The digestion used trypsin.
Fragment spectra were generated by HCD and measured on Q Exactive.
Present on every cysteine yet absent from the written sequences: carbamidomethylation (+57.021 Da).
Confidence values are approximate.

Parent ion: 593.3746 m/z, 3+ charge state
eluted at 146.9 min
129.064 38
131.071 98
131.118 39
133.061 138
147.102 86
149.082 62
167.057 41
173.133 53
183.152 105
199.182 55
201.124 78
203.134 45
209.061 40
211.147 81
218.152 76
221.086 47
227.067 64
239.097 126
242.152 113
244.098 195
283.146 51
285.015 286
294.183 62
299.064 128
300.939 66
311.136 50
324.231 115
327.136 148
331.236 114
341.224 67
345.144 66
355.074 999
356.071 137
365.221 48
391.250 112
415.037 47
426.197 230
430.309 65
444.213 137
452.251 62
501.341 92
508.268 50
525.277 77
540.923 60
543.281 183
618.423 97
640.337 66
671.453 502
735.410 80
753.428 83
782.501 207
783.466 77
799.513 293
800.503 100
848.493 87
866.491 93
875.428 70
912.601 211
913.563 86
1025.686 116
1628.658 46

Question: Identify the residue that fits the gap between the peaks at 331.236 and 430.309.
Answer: The gap amounts to 99.073; the matching residue is valine (V) at residue mass 99.068.

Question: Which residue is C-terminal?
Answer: K (lysine).

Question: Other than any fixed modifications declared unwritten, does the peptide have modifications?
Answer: No modification to report.

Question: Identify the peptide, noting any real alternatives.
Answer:
  DQTVVPILLQGLAVLAK 99%

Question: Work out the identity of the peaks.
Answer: 201.124 y2-NH3, 218.152 y2, 227.067 b2-NH3, 242.152 internal-GLA, 244.098 b2, 324.231 internal-PIL, 327.136 b3-H2O, 331.236 y3, 341.224 internal-GLAV, 345.144 b3, 426.197 b4-H2O, 430.309 y4, 444.213 b4, 501.341 y5, 525.277 b5-H2O, 543.281 b5, 618.423 y12 2+, 640.337 b6, 671.453 y7, 735.410 b7-H2O, 753.428 b7, 799.513 y8, 848.493 b8-H2O, 866.491 b8, 912.601 y9, 1025.686 y10